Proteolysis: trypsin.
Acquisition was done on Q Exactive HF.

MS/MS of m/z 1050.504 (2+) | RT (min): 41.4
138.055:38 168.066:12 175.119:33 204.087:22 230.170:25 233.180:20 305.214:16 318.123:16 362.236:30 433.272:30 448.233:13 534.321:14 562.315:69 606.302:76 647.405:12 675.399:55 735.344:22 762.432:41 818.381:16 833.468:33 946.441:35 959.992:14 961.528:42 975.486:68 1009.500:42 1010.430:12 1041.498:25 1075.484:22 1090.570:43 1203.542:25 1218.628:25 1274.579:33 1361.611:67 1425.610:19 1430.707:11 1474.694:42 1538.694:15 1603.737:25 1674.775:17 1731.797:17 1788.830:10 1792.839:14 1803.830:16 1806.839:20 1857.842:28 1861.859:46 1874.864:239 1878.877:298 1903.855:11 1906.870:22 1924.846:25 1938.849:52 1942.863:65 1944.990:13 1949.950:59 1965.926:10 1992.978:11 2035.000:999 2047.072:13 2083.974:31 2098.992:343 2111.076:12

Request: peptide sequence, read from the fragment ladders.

From precursor m/z 1050.504 and charge 2+, the neutral mass comes to 2098.993 Da.

Beginning at water plus a proton (19.018), read the y ions from the C-terminus:
y1 175.119: +156.101 = R
y3 448.233: +273.114 = possibly C(+57.02) + L/I, or S + W (order not shown)
y5 606.302: +158.069 = possibly A + S, or G + T (order not shown)
y6 735.344: +129.042 = E
y8 1010.430: +275.086 = possibly M(+15.99) + Q (order not shown)
y? 1425.610: +415.180 = an unassigned stretch
y? 1538.694: +113.084 = L/I
From the final y ion to the whole peptide (MH+): 561.31 = possibly A + W, or C(+57.02) + P, or E + Q, after taking off the terminal +304.21 (order not shown)

Reading from the N-terminal end, the b series starts at a proton (1.007):
b1 362.236: +361.229 = G with the terminal +304.21
b2 433.272: +71.036 = A
b3 562.315: +129.043 = E
b4 675.399: +113.084 = L/I
b5 762.432: +87.033 = S
b6 833.468: +71.036 = A
b7 961.528: +128.060 = Q
b8 1090.570: +129.042 = E
b9 1218.628: +128.058 = Q

b 1218.628 plus y 735.344 differs from the neutral mass plus two protons by 147.04 = M(+15.99)

These singly charged ions give only part of the sequence: (tmtpro)-GAELSAQEQM(ox)E<158.069><273.114>R. L is written for L/I.

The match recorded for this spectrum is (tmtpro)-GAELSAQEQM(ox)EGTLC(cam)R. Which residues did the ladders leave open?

158.069 = GT (calculated 158.069)
273.114 = LC(cam) (calculated 273.115)
Peptide mass: 2098.995 Da (calculated).

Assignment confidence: 99%
Ion assignments:
606.30,y5
562.32,b3
1361.61,y12-CH4SO
675.40,b4
1090.57,b8
961.53,b7
1474.69,y13-CH4SO
762.43,b5
946.44,y8-CH4SO
1274.58,y11-CH4SO
833.47,b6
175.12,y1
433.27,b2
362.24,b1
1218.63,b9
1041.50,prec-H2O 2+
1203.54,y10-CH4SO
1603.74,y14-CH4SO
1075.48,y9-CH4SO
735.34,y6
1425.61,y12
1674.78,y15-CH4SO
305.21,whole tag
818.38,y7-CH4SO
318.12,y2-NH3
1538.69,y13
534.32,a3
448.23,y3
1010.43,y8
647.41,a4
1430.71,b11-CH4SO